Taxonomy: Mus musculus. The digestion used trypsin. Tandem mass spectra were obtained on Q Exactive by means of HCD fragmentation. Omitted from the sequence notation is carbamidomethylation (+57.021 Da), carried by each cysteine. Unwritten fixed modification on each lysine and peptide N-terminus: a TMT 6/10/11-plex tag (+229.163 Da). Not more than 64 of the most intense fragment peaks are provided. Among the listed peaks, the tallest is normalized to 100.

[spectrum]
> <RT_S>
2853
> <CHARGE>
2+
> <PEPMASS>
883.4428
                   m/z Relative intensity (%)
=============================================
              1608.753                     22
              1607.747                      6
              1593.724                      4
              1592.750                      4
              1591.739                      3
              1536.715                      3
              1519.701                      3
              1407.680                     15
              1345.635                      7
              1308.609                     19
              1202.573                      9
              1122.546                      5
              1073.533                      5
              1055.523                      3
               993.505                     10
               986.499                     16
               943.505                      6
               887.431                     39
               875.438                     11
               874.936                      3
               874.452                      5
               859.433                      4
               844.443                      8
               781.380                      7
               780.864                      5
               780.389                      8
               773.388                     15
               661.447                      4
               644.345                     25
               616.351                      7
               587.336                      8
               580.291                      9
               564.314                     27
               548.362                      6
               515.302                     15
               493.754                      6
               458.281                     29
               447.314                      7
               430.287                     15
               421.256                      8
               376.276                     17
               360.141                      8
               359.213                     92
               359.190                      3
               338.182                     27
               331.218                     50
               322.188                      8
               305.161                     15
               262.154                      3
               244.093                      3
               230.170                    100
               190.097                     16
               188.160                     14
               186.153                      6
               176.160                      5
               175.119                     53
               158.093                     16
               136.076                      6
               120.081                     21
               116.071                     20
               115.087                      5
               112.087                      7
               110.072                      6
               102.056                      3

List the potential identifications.
#1 EVGEENVSEE(+14.02)VFR (strong)

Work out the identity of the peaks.
- 175.119: y1
- 322.188: y2
- 421.256: y3
- 564.314: y4
- 780.389: y6
- 993.505: y8
- 1122.546: y9
- 1308.609: y11
- 1407.680: y12
- 359.213: b1
- 458.281: b2
- 515.302: b3
- 644.345: b4
- 773.388: b5
- 887.431: b6
- 986.499: b7
- 1073.533: b8
- 1202.573: b9
- 1345.635: b10
- 158.093: y1-NH3
- 305.161: y2-NH3
- 1055.523: b8-H2O
- 331.218: a1
- 430.287: a2
- 616.351: a4
- 859.433: a6
- 874.936: parent-NH3²⁺
- 244.093: internal EN
- 360.141: internal SEE(+14.02)
- 102.056: Imm-E
- 112.087: Imm-R-NH3
- 120.081: Imm-F
- 230.170: whole tag

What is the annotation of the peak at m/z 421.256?
At m/z 421.256: y3, corresponding to the last 3 residues (VFR), charge 1+.

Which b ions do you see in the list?
b1, b2, b3, b4, b5, b6, b7, b8, b9 and b10.

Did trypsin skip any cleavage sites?
No, none.